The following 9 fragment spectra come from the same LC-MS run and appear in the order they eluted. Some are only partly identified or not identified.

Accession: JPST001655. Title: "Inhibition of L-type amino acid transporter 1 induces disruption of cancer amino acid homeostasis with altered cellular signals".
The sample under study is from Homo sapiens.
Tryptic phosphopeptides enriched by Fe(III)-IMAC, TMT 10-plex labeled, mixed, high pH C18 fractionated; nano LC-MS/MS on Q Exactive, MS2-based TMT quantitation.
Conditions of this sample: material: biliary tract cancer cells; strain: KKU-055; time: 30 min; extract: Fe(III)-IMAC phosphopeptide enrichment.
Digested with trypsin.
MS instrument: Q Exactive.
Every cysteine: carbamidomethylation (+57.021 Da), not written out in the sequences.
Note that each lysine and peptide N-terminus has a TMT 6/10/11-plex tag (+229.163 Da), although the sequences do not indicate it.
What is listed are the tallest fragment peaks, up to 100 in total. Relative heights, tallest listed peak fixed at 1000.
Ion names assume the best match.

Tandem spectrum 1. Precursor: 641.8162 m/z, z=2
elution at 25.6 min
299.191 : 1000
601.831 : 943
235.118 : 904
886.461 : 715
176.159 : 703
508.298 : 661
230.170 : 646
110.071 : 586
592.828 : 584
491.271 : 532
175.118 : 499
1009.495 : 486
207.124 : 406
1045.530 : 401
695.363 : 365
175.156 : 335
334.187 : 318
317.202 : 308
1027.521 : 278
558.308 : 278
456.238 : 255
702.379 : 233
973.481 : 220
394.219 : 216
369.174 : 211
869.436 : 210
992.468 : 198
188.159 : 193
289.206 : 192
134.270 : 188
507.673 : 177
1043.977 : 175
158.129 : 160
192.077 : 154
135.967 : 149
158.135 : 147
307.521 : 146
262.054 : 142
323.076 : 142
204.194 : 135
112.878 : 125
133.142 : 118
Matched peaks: imm H at 110.071, y1+ at 175.118, cleaved tag at 230.170, internal PHV at 334.187, a1+ at 369.174, y3-NH3+ at 394.219, b7-H3PO4++ at 456.238, y4-NH3+ at 491.271, y4+ at 508.298, precursor-H3PO4++ at 592.828, y6+ at 702.379, y8-NH3+ at 869.436, y8+ at 886.461
First choice: S(+79.97)PSGHPHVR
Probability: 0.98
Calculated mass: 1281.6182 Da

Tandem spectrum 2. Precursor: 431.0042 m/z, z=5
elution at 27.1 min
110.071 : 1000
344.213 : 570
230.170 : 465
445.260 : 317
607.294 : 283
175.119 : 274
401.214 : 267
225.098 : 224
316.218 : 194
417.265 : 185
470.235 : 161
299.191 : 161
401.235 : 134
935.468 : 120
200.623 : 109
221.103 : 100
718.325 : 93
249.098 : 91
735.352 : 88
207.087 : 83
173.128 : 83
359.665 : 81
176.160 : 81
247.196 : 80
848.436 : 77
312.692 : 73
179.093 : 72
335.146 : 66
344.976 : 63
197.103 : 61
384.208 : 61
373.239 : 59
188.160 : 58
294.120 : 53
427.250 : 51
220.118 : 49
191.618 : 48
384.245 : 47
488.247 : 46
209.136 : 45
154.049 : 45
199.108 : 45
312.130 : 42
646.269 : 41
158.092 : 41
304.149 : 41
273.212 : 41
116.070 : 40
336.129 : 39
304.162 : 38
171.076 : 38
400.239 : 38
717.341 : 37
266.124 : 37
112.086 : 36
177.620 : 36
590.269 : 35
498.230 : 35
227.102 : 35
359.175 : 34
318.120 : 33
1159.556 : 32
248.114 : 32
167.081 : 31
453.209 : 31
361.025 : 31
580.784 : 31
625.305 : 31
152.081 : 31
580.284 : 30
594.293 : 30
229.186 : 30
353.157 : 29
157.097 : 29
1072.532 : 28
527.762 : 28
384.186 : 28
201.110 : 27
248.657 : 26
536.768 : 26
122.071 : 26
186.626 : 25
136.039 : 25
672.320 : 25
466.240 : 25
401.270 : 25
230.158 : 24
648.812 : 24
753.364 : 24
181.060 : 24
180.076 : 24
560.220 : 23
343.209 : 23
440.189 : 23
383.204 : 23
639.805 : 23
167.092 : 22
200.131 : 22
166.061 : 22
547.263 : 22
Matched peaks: imm H at 110.071, imm R-NH3 at 112.086, y1-NH3+ at 158.092, y1+ at 175.119, internal HS-CO at 197.103, internal TP at 199.108, y3++ at 201.110, internal HS-H2O at 207.087, internal HS at 225.098, internal PE at 227.102, cleaved tag at 230.170, internal QH at 266.124, internal SHS-H2O at 294.120, y5-H3PO4++ at 304.149, y2+ at 304.162, internal SHS at 312.130, a1+ at 316.218, internal SQH-H2O at 335.146, b1+ at 344.213, internal SQH at 353.157, y3-H2O+ at 383.204, y3-NH3+ at 384.186, y3+ at 401.214, a2+ at 417.265, b2-H2O+ at 427.250, internal SQHS at 440.189, b2+ at 445.260, internal HSIQ at 466.240, y4-H3PO4+ at 470.235, y9-H3PO4++ at 536.768, y10-H3PO4++ at 580.284, y10-H3PO4++ isotope at 580.784, b9-H2O++ at 594.293, y5-H3PO4+ at 607.294, y11-H3PO4++ at 648.812, y6-H3PO4+ at 735.352, y7-H3PO4+ at 848.436, y8-H3PO4+ at 935.468, y9-H3PO4+ at 1072.532, y10-H3PO4+ at 1159.556
First choice: NTPSQHSHSIQHS(+79.97)PER
Probability: 0.85
Other possibilities: NTPSQHSHS(+79.97)IQHSPER (0.15)
These differ only in where the modification sits.
Calculated mass: 2149.9857 Da

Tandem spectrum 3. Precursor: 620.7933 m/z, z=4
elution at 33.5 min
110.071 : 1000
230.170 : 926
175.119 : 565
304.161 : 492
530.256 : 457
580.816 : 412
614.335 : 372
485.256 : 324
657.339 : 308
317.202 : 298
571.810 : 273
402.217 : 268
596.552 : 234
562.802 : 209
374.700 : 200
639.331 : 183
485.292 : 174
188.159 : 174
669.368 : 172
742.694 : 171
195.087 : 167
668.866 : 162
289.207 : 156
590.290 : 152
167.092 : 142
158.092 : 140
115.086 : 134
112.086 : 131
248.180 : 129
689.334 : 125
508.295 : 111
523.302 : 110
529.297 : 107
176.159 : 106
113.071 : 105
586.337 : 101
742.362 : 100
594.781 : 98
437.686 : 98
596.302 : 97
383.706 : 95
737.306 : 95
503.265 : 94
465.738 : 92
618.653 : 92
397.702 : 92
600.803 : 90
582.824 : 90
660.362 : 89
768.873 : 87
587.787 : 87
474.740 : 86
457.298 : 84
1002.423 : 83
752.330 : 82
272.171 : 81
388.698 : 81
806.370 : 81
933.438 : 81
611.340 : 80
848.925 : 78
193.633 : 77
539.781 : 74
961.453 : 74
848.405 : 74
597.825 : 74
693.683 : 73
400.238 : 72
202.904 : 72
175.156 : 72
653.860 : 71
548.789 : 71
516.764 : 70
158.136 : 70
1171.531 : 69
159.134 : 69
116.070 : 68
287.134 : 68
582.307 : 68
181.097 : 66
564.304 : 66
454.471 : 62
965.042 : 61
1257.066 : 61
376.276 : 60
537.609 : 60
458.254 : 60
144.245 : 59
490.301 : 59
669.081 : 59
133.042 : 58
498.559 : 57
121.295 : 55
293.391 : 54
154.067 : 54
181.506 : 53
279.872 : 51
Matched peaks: imm H at 110.071, imm R-NH3 at 112.086, imm C(cam) at 133.042, y1-NH3+ at 158.092, y1+ at 175.119, cleaved tag at 230.170, y2-NH3+ at 287.134, a1+ at 289.207, y2+ at 304.161, b1+ at 317.202, a3+ at 457.298, b6++ at 465.738, b3+ at 485.292, y7-H3PO4++ at 529.297, y4+ at 530.256, a4+ at 586.337, b8++ at 594.781, precursor-H3PO4++++ at 596.302, precursor-H3PO4++++ isotope at 596.552, y8-H3PO4++ at 597.825, b4+ at 614.335, b8-NH3+ at 1171.531
First choice: SPAECREEHSKT(+79.97)PEER
Probability: 0.85
Other possibilities: SPAECREEHS(+79.97)KTPEER (0.15)
These differ only in where the modification sits.
Calculated mass: 2479.1568 Da

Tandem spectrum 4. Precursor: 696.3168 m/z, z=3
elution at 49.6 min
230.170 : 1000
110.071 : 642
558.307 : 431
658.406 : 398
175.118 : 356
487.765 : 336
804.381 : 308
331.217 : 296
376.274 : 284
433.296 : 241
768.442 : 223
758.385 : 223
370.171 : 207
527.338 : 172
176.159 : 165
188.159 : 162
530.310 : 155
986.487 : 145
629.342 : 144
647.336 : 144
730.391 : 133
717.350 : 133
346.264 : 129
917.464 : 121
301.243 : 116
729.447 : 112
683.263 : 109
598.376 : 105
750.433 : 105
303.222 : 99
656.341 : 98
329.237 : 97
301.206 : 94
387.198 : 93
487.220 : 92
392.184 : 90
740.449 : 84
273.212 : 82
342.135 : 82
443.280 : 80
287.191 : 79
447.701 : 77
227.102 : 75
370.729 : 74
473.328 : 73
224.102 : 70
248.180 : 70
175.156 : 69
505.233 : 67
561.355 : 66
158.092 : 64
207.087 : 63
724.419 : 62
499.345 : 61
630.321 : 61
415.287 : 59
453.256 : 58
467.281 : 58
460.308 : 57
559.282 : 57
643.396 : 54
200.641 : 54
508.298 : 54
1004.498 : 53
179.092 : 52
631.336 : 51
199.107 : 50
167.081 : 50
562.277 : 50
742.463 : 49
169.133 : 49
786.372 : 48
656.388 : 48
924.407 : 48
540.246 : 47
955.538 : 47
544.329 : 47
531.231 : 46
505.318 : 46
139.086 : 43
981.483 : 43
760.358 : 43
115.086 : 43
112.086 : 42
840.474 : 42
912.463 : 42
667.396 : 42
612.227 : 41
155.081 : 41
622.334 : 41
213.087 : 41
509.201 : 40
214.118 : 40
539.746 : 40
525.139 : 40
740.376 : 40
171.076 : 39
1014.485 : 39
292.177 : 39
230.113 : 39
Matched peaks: imm H at 110.071, imm R-NH3 at 112.086, y1-NH3+ at 158.092, y1+ at 175.118, internal SAA at 230.113, cleaved tag at 230.170, a1+ at 303.222, b1+ at 331.217, y3-NH3+ at 370.171, y3+ at 387.198, b7-H3PO4++ at 453.256, a3+ at 499.345, b3+ at 527.338, y5+ at 559.282, y11-H3PO4++ at 562.277, b4+ at 598.376, y6+ at 630.321, b5-H3PO4+ at 667.396, y7+ at 717.350, b6-H3PO4+ at 768.442, y8-H2O+ at 786.372, y8+ at 804.381, y9+ at 917.464, y10-H3PO4+ at 986.487
First choice: TPVAS(+79.97)THS(+79.97)ISSAATPDR
Probability: 0.70
Other possibilities: TPVAST(+79.97)HS(+79.97)ISSAATPDR (0.30)
These differ only in where the modification sits.

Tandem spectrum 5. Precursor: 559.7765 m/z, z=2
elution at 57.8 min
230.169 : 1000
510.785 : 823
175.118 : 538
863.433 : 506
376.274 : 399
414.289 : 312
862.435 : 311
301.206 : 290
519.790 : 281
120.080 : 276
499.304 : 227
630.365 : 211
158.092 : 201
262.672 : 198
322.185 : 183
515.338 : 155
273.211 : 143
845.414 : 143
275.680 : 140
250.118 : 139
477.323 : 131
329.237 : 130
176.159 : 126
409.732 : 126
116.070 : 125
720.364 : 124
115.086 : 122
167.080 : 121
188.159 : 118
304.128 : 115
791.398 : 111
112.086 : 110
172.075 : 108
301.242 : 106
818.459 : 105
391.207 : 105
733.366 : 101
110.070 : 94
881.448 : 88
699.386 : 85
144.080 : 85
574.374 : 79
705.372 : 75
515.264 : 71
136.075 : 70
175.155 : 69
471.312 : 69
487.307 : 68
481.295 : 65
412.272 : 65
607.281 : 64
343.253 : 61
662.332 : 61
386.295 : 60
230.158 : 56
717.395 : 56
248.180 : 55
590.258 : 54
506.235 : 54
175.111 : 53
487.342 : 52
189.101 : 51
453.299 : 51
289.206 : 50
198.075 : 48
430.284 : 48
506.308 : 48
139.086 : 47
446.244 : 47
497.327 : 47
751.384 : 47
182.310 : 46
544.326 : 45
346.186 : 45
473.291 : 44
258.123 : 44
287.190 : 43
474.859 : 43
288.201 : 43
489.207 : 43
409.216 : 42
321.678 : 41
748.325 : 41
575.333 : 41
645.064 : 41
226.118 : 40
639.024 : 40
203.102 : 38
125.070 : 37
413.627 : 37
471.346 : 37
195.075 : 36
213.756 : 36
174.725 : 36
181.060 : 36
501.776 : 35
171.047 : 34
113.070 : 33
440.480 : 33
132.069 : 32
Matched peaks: imm R-NH3 at 112.086, imm F at 120.080, y1-NH3+ at 158.092, y1+ at 175.118, cleaved tag at 230.169, a1+ at 273.211, b1+ at 301.206, y2+ at 322.185, a2+ at 386.295, y3-H3PO4+ at 391.207, b2+ at 414.289, a3+ at 487.342, b3-H2O+ at 497.327, y4-H3PO4+ at 506.235, precursor-H3PO4++ at 510.785, b3+ at 515.338, y5-H3PO4+ at 607.281, b4+ at 630.365, b5-H3PO4+ at 699.386, y6-H3PO4+ at 720.364
First choice: ALTDS(+79.97)FR
Probability: 0.99
Calculated mass: 1117.5372 Da
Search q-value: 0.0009

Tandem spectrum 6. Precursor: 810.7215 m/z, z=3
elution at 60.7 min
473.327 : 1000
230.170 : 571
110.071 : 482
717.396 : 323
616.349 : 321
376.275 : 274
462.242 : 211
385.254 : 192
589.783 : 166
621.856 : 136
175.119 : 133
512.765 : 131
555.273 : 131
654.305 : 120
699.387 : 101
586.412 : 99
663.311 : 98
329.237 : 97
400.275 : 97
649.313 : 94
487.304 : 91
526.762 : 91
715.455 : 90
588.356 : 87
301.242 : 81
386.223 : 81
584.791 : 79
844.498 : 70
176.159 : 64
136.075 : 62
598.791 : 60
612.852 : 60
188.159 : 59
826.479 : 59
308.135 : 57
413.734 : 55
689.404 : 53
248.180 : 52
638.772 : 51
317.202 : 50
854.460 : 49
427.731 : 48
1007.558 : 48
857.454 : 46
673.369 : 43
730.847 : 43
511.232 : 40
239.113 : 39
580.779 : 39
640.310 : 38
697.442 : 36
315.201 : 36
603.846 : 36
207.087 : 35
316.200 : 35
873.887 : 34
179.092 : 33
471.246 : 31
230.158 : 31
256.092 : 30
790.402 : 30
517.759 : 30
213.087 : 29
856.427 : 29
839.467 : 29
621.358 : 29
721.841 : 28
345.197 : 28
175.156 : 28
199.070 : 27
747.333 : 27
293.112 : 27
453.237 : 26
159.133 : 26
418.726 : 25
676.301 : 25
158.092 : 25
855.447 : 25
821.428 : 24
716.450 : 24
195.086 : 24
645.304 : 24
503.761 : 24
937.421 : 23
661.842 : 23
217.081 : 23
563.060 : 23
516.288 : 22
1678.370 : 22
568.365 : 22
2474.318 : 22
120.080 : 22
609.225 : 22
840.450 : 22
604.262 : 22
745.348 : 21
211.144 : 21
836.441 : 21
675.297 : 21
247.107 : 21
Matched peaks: imm H at 110.071, imm Y at 136.075, internal SE-H2O at 199.070, internal LP at 211.144, internal SE at 217.081, cleaved tag at 230.170, internal TH at 239.113, internal EY at 293.112, a1+ at 301.242, b1+ at 329.237, y1+ at 376.275, b2+ at 400.275, b6-H2O++ at 418.726, b6++ at 427.731, b7-H3PO4++ at 462.242, y2+ at 473.327, b3+ at 487.304, b7++ at 511.232, b8-H3PO4++ at 526.762, b9-H3PO4++ at 555.273, y3+ at 586.412, a4+ at 588.356, b10-H3PO4++ at 598.791, b9++ at 604.262, b4+ at 616.349, b10-H2O++ at 638.772, b11-H3PO4++ at 663.311, a5+ at 689.404, y4-H2O+ at 697.442, b5-H2O+ at 699.387, y4+ at 715.455, b5+ at 717.396, y5-H2O+ at 826.479, b6-H2O+ at 836.441, y5+ at 844.498, b6+ at 854.460, b14-H3PO4++ at 873.887, y6+ at 1007.558
First choice: VASETHS(+79.97)EGSEYEELPK
Probability: 0.99
Calculated mass: 2429.1405 Da

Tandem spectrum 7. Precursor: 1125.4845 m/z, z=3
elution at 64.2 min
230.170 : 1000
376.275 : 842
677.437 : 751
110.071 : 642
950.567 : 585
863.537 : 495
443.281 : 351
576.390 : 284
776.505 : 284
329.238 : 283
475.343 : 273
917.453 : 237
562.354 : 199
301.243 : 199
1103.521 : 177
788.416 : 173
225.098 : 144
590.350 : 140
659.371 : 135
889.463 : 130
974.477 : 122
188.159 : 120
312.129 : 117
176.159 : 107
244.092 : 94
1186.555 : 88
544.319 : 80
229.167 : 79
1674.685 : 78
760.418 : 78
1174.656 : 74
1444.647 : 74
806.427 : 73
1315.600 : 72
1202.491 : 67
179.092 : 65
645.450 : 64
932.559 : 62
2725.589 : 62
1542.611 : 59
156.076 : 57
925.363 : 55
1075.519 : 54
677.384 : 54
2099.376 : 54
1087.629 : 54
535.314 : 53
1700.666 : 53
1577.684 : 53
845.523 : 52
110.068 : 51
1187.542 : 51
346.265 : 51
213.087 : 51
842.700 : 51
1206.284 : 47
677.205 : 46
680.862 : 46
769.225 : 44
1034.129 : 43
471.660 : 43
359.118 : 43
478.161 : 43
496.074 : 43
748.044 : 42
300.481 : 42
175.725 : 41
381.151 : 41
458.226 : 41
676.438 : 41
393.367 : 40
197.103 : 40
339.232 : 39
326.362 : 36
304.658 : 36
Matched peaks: imm H at 110.071, internal SH-CO at 197.103, internal SH at 225.098, cleaved tag at 230.170, internal DQ at 244.092, a1+ at 301.243, internal SHS at 312.129, b1+ at 329.238, internal DDQ at 359.118, y1+ at 376.275, b2+ at 443.281, y2+ at 475.343, y8-H2O++ at 535.314, y8++ at 544.319, a3+ at 562.354, y3+ at 576.390, b3+ at 590.350, b4-H3PO4+ at 659.371, y4+ at 677.437, y5+ at 776.505, b5-H3PO4+ at 788.416, y6-H2O+ at 845.523, y6+ at 863.537, b6-H3PO4+ at 917.453, y7-H2O+ at 932.559, y7+ at 950.567, b7-H3PO4+ at 974.477, y8+ at 1087.629, b8-H3PO4+ at 1103.521, y9+ at 1174.656, b11-H2O+ at 1542.611, b12-H3PO4+ at 1577.684
First choice: VNFS(+79.97)EEGETEEDDQDS(+79.97)SHSSVTTVK
Probability: 0.55
Other possibilities: VNFS(+79.97)EEGET(+79.97)EEDDQDSSHSSVTTVK (0.45)
These differ only in where the modification sits.

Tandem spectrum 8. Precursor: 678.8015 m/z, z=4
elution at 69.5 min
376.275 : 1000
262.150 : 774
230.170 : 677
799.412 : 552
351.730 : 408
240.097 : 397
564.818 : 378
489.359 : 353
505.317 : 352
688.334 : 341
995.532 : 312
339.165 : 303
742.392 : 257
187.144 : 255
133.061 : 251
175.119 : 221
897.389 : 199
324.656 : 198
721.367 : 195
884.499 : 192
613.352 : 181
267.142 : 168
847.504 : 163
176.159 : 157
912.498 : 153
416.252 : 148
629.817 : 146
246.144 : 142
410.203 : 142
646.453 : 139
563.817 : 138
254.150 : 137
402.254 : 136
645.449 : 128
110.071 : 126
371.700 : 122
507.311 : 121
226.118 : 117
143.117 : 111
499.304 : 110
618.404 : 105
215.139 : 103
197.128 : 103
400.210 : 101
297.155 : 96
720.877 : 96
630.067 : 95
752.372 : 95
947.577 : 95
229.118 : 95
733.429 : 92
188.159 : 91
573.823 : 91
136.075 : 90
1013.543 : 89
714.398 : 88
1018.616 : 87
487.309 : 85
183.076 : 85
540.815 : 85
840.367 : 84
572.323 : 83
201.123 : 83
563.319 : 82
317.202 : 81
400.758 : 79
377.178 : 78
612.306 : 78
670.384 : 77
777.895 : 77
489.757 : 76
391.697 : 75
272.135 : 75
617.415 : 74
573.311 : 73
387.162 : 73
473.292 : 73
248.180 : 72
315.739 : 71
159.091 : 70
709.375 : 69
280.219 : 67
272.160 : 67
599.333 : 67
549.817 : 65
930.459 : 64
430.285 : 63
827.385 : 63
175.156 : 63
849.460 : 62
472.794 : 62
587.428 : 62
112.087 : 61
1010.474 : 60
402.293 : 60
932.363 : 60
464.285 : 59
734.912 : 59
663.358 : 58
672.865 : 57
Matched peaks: imm R-NH3 at 112.087, imm W at 159.091, y1+ at 175.119, cleaved tag at 230.170, y2+ at 262.150, y4++ at 267.142, y5++ at 324.656, b2++ at 351.730, y3+ at 377.178, b3++ at 416.252, b4-NH3++ at 464.285, b4++ at 472.794, b4++ isotope at 473.292, b6-H3PO4++ at 564.818, b1+ at 587.428, y8-NH3+ at 932.363
First choice: KDELS(+79.97)DWS(+79.97)LAGEDDRDSR
Probability: 0.99
Calculated mass: 2711.1883 Da
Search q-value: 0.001
Apparently also in the isolation window: DLDDIEDENEQLK (3+), giving y1+ at 376.275, y2+ at 489.359, b3+ at 573.311, y3+ at 617.415, b4+ at 688.334, b6+ at 930.459

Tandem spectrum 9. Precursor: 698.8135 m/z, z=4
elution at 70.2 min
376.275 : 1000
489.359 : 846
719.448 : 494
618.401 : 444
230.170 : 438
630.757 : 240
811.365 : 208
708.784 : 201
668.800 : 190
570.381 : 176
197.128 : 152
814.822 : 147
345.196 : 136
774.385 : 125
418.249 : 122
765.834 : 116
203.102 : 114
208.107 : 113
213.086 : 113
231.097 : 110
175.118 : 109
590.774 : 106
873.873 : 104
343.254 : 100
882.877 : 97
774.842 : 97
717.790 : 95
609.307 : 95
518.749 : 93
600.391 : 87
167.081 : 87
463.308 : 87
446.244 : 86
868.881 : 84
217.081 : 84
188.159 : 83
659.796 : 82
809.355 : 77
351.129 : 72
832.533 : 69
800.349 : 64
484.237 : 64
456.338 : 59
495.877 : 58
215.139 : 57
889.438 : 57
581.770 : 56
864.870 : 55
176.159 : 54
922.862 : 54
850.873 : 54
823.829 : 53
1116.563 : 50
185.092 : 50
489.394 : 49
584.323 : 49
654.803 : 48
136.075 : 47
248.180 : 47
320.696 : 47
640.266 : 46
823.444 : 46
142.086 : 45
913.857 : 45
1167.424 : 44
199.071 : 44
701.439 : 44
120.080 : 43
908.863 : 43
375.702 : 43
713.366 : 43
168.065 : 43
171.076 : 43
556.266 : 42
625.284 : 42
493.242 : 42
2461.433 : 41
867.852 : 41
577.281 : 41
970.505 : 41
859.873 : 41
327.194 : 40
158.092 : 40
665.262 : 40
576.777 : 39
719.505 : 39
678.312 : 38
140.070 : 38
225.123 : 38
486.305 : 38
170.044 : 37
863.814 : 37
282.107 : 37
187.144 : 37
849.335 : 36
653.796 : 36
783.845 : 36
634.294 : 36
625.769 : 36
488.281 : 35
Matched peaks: imm Y at 136.075, internal PD-CO at 185.092, internal IT-CO at 187.144, internal IT-H2O at 197.128, internal SE-H2O at 199.071, internal TE-CO at 203.102, internal PD at 213.086, internal IT at 215.139, internal SE at 217.081, cleaved tag at 230.170, internal TE at 231.097, b1+ at 345.196, y1+ at 376.275, a2+ at 418.249, b2+ at 446.244, b6++ at 484.237, y2+ at 489.359, b7-H2O++ at 518.749, b8++ at 556.266, b9-H3PO4++ at 590.774, y3-H2O+ at 600.391, b3+ at 609.307, y3+ at 618.401, b9-H2O++ at 630.757, b10-H3PO4++ at 634.294, y4-H2O+ at 701.439, b11-H3PO4++ at 717.790, y4+ at 719.448, b5+ at 811.365, b13-H3PO4++ at 823.829, y5+ at 832.533, b13-H2O++ at 863.814
First choice: DTYSDRSGS(+79.97)SS(+79.97)PDSEITELK
Probability: 0.45
Other possibilities: DTYSDRS(+79.97)GSSS(+79.97)PDSEITELK (0.35); DTYSDRS(+79.97)GS(+79.97)SSPDSEITELK (0.05)
These differ only in where the modification sits.